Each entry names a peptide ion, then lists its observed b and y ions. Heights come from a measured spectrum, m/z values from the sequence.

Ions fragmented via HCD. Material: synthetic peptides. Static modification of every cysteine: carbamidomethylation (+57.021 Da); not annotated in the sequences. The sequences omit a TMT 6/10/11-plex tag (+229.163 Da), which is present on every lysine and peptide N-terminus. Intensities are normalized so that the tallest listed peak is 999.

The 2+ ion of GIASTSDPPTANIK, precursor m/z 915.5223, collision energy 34
287.192; 150 b1 / 376.276; 300 y1
400.276; 240 b2 / 471.313; 180 b3
485.300; 80 y7(2+) / 489.360; 100 y2
558.345; 110 b4 / 603.403; 100 y3
659.393; 70 b5 / 674.440; 60 y4
746.425; 50 b6 / 775.488; 30 y5
861.452; 999 b7 / 872.540; 90 y6
958.504; 10 b8 / 969.593; 769 y7
1084.620; 20 y8 / 1171.652; 20 y9
1272.700; 10 y10 / 1341.685; 10 b12
1359.732; 10 y11 / 1430.769; 10 y12

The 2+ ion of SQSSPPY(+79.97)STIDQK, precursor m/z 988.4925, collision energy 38
317.202; 230 b1 / 376.276; 340 y1
445.261; 350 b2 / 504.334; 959 y2
532.293; 529 b3 / 619.325; 999 b4
630.807; 30 y8(2+) / 679.334; 210 y9(2+)
732.445; 90 y4 / 833.493; 110 y5
920.525; 120 y6 / 1056.460; 40 b7
1260.607; 130 y8 / 1357.660; 340 y9
1472.651; 110 b11 / 1531.724; 40 y11

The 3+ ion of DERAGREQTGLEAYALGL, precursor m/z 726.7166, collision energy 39
132.102; 659 y1 / 189.123; 749 y2
302.207; 80 y3 / 315.674; 40 b3(2+)
345.197; 849 b1 / 457.754; 70 b6(2+)
474.240; 120 b2 / 522.275; 60 b7(2+)
586.305; 40 b8(2+) / 630.341; 60 b3
636.828; 40 b9(2+) / 665.339; 110 b10(2+)
701.378; 40 b4 / 721.881; 130 b11(2+)
758.399; 30 b5 / 786.402; 999 b12(2+)
821.921; 450 b13(2+) / 903.453; 300 b14(2+)
914.501; 20 b6 / 917.476; 30 y17(2+)
938.971; 110 b15(2+)

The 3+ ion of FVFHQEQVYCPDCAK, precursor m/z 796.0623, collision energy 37
376.276; 450 y1 / 377.239; 140 b1
380.721; 220 b4(2+) / 410.215; 110 y5(2+)
444.750; 699 b5(2+) / 447.313; 230 y2
476.307; 340 b2 / 490.231; 40 y6(2+)
509.271; 919 b6(2+) / 573.301; 959 b7(2+)
607.344; 539 y3 / 622.835; 190 b8(2+)
623.375; 719 b3 / 704.367; 30 b9(2+)
722.370; 240 y4 / 760.434; 569 b4
819.423; 999 y5 / 888.493; 130 b5
979.454; 290 y6 / 1017.536; 120 b6
1142.517; 210 y7 / 1145.594; 80 b7
1241.586; 60 y8 / 1244.662; 40 b8

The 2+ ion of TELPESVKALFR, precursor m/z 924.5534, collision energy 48
175.119; 290 y1 / 322.187; 60 y2
331.218; 509 b1 / 435.271; 70 y3
460.260; 999 b2 / 506.309; 80 y4
573.345; 230 b3 / 671.903; 20 b8(2+)
799.440; 50 b5 / 863.566; 40 y5
886.472; 60 b6 / 1049.667; 60 y7
1275.762; 70 y9 / 1388.846; 30 y10

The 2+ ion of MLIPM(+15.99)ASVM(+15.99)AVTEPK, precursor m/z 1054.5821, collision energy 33
361.211; 180 b1 / 376.276; 50 y1
473.328; 669 y2 / 474.295; 579 b2
587.379; 999 b3 / 602.371; 90 y3
703.419; 160 y4 / 761.396; 60 y12(2+)
802.487; 60 y5 / 831.467; 20 b5
873.524; 60 y6 / 902.504; 20 b6
989.536; 20 b7 / 1020.560; 30 y7
1088.604; 20 b8 / 1119.628; 10 y8
1206.660; 10 y9 / 1277.697; 20 y10
1521.785; 50 y12

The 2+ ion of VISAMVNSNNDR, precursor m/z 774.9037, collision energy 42
175.119; 999 y1 / 290.146; 60 y2
329.239; 759 b1 / 404.189; 80 y3
442.323; 240 b2 / 518.232; 60 y4
529.355; 240 b3 / 600.392; 410 b4
605.264; 90 y5 / 719.307; 50 y6
731.432; 320 b5 / 818.375; 40 y7
830.501; 60 b6 / 944.544; 30 b7
1020.453; 30 y9 / 1107.485; 90 y10
1220.569; 100 y11

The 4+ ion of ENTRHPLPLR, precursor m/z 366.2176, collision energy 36
175.119; 589 y1 / 193.132; 70 y3(2+)
288.203; 140 y2 / 289.826; 60 b5(3+)
359.213; 70 b1 / 365.706; 999 b4(2+)
385.256; 959 y3 / 434.235; 539 b5(2+)
473.256; 90 b2 / 482.762; 30 b6(2+)
498.340; 70 y4 / 539.304; 20 b7(2+)
574.303; 120 b3 / 595.393; 30 y5
730.405; 260 b4

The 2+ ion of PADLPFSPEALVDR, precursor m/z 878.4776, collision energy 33
175.119; 380 y1 / 290.146; 20 y2
389.214; 20 y3 / 398.260; 90 b2
502.298; 20 y4 / 513.287; 999 b3
573.336; 140 y5 / 626.371; 300 b4
723.424; 20 b5 / 799.431; 50 y7
870.492; 60 b6 / 886.463; 30 y8
957.524; 90 b7 / 1033.531; 20 y9
1130.584; 210 y10 / 1183.620; 30 b9
1243.668; 250 y11 / 1254.657; 20 b10
1358.695; 30 y12 / 1367.741; 10 b11
1429.732; 10 y13 / 1581.836; 40 b13

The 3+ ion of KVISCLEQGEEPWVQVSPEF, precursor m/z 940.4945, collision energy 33
166.086; 20 y1 / 295.129; 40 y2
392.182; 480 y3 / 479.214; 180 y4
523.825; 40 b5(2+) / 580.367; 40 b6(2+)
587.428; 40 b1 / 644.889; 130 b7(2+)
686.497; 30 b2 / 708.918; 180 b8(2+)
737.429; 110 b9(2+) / 799.581; 60 b3
801.950; 320 b10(2+) / 866.471; 999 b11(2+)
914.998; 170 b12(2+) / 1008.037; 170 b13(2+)
1046.643; 30 b5 / 1057.571; 110 b14(2+)
1121.601; 80 b15(2+) / 1159.727; 30 b6
1288.770; 60 b7 / 1416.828; 50 b8
1473.850; 20 b9 / 1602.893; 40 b10
1731.935; 50 b11

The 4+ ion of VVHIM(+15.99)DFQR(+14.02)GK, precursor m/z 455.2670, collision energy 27
283.187; 470 b3(2+) / 329.239; 50 b1
339.729; 110 b4(2+) / 366.240; 20 y4(2+)
376.276; 20 y1 / 380.873; 20 y7(3+)
413.246; 60 b5(2+) / 418.567; 260 y8(3+)
428.307; 380 b2 / 439.774; 999 y5(2+)
464.254; 50 y9(3+) / 470.760; 120 b6(2+)
497.288; 350 y6(2+) / 544.294; 30 b7(2+)
565.366; 529 b3 / 570.805; 629 y7(2+)
608.323; 30 b8(2+) / 627.347; 220 y8(2+)